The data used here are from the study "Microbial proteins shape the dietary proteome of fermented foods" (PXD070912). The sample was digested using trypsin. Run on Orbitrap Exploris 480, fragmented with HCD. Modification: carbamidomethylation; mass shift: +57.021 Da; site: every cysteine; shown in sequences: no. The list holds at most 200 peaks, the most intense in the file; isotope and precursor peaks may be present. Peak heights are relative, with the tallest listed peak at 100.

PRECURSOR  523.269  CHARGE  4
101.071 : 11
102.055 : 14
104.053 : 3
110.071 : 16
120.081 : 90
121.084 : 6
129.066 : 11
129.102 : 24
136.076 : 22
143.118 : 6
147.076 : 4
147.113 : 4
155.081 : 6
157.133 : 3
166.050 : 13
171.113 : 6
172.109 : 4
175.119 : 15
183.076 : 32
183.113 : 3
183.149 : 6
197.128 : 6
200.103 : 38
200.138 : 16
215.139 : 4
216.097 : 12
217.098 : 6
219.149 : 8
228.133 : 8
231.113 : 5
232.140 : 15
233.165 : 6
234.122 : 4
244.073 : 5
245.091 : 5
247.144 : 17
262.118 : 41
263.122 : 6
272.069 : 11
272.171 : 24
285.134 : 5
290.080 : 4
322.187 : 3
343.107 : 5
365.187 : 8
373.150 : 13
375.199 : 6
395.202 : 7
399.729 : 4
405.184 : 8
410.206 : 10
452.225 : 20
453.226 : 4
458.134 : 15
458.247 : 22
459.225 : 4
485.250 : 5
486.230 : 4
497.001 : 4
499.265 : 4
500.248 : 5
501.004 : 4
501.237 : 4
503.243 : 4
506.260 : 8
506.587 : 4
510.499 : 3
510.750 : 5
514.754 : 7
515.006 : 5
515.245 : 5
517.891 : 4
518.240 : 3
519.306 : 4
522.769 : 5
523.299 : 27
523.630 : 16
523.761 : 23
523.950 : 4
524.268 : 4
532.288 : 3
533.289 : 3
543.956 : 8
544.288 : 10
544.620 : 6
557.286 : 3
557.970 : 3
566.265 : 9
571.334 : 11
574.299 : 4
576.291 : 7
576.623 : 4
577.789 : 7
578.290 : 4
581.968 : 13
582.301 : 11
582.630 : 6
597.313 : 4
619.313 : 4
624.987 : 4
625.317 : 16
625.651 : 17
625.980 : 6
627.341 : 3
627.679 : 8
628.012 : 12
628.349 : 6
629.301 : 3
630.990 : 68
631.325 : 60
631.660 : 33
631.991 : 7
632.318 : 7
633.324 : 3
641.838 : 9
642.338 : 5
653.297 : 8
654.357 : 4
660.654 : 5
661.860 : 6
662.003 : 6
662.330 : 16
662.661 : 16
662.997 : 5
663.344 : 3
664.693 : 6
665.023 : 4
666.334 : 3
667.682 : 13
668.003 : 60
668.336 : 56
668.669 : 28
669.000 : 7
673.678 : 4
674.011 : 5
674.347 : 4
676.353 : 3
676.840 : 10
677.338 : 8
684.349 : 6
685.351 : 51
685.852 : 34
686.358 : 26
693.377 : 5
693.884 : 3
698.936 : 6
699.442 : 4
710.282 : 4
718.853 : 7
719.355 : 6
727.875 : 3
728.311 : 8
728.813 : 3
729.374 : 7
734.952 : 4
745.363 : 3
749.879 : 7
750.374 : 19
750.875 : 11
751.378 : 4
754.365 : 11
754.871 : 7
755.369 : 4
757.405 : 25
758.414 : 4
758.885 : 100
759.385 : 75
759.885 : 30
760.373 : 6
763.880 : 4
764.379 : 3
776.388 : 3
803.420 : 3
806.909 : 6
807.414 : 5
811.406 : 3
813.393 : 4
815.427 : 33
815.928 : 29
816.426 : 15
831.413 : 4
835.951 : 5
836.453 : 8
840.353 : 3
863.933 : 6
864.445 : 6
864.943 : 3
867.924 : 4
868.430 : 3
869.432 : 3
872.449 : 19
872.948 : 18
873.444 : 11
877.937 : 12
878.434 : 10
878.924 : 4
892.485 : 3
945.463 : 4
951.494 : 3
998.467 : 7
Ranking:
* AQFNIFSKRPTFSNGYGR, probability 0.99
Modified residues: none
Molecular formula: C95H140N28O26
Theoretical neutral mass: 2089.0494 Da
Neutral mass: 2089.047 Da
Identified fragments: 101.071: imm Q, 120.081: imm F, 121.084: imm F 13C, 136.076: imm Y, 172.109: a2, 175.119: y1, 183.076: b2-17, 200.103: b2, 200.138: NI-28 internal, 228.133: NI internal, 232.140: y2, 234.122: FN-28 internal, 262.118: FN internal, 263.122: FN internal 13C, 375.199: FNI internal, 395.202: y3, 452.225: y4, 453.226: y4 13C, 506.260: y13(3+), 519.306: FSKR internal, 543.956: y14(3+), 544.288: y14(3+) 13C, 544.620: y14(3+) 13C2, 566.265: y5, 574.299: b5, 577.789: y10(2+), 578.290: y10(2+) 13C, 581.968: y15(3+), 582.301: y15(3+) 13C, 582.630: y15(3+) 13C2, 630.990: y16(3+), 631.325: y16(3+) 13C, 631.660: y16(3+) 13C2, 631.991: y16(3+) 13C3, 641.838: y11(2+), 642.338: y11(2+) 13C, 653.297: y6, 673.678: y17(3+), 674.011: y17(3+) 13C, 674.347: y17(3+) 13C2, 676.840: y12-17(2+), 677.338: y12-17(2+) 13C, 685.351: y12(2+), 685.852: y12(2+) 13C, 686.358: y12(2+) 13C2, 749.879: y13-18(2+), 750.374: y13-17(2+), 750.875: y13-17(2+) 13C, 751.378: y13-17(2+) 13C2, 758.885: y13(2+), 759.385: y13(2+) 13C, 759.885: y13(2+) 13C2, 806.909: y14-17(2+), 807.414: y14-17(2+) 13C, 811.406: b14-17(2+), 815.427: y14(2+), 815.928: y14(2+) 13C, 816.426: y14(2+) 13C2, 863.933: y15-17(2+), 872.449: y15(2+), 872.948: y15(2+) 13C, 873.444: y15(2+) 13C2, 998.467: y9